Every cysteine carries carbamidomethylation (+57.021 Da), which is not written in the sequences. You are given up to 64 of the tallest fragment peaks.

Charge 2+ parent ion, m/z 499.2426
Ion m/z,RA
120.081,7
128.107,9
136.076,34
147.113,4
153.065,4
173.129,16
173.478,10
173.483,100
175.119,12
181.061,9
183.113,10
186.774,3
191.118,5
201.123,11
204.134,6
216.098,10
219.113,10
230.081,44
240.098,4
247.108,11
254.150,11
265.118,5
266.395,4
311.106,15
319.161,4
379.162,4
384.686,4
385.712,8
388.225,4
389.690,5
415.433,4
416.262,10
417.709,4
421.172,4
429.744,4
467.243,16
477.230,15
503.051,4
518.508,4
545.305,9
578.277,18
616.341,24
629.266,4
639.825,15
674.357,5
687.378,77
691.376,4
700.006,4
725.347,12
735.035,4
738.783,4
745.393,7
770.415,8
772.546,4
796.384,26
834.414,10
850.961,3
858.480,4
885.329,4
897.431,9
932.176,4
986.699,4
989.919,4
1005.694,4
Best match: YM(+15.99)AAELQR
Match confidence: 99%
Other candidates: -
Chemical formula: C42H68N12O14S | Intensity explained: 34% | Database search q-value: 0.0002 | Organism: Chlamydomonas reinhardtii | Order taken from the database: L6-Q7
Peak identities: [(175.119, "y1"), (416.262, "y3"), (545.305, "y4"), (616.341, "y5"), (687.378, "y6"), (834.414, "y7"), (417.709, "y7^2"), (311.106, "b2"), (770.415, "y7-64"), (385.712, "y7-64^2"), (247.108, "b2-64"), (467.243, "precursor-64^2"), (136.076, "Y immonium")]

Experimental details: Derived from Chlamydomonas reinhardtii. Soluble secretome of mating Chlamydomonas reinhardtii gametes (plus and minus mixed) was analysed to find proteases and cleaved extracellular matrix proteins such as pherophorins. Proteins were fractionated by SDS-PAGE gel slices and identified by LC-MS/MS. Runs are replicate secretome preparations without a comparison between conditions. Sample conditions: material: soluble secretome of mating gametes; extract: SDS-PAGE gel slice, tryptic digest. Enzymatic digestion was performed using trypsin. MS instrument: Orbitrap Fusion | fragmentation: HCD.